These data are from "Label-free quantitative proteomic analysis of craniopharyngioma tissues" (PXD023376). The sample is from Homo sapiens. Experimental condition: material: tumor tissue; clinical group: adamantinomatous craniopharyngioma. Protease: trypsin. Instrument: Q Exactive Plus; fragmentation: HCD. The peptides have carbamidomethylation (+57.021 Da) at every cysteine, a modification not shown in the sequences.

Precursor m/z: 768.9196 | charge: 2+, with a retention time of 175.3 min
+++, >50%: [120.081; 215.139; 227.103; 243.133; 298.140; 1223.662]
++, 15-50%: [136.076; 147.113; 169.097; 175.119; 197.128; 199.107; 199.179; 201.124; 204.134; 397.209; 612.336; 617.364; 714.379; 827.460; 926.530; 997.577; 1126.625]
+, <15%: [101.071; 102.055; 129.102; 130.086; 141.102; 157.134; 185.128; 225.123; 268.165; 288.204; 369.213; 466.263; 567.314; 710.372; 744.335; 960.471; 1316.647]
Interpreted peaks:
m/z 147.113: y1 +K
m/z 204.134: y2 +G
m/z 466.263: y4 +YV
m/z 567.314: y5 +T
m/z 714.379: y6 +F
m/z 827.460: y7 +L
m/z 926.530: y8 +V
m/z 997.577: y9 +A
m/z 1126.625: y10 +E
m/z 1223.662: y11 +P
m/z 612.336: y11(2+)
m/z 243.133: b2 +EL
m/z 710.372: b7
m/z 129.102: y1-H2O
m/z 130.086: y1-NH3
m/z 225.123: b2-H2O
m/z 102.055: a1
m/z 215.139: a2
m/z 141.102: internal-AP-CO
m/z 157.134: internal-LA-CO
m/z 169.097: internal-AP
m/z 185.128: internal-LA
m/z 199.107: internal-PE-CO
m/z 227.103: internal-PE
m/z 298.140: internal-APE
m/z 397.209: internal-PEAV
m/z 120.081: imm. F
m/z 136.076: imm. Y
Assignment: ELAPEAVLFTYVGK
Estimated probability: 99%
PTMs: none
Intensity explained: 84%
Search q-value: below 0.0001
Source protein: Fatty-acid amide hydrolase 1 (FAAH, O00519)
Protein positions: 90-103
Taxon: Homo sapiens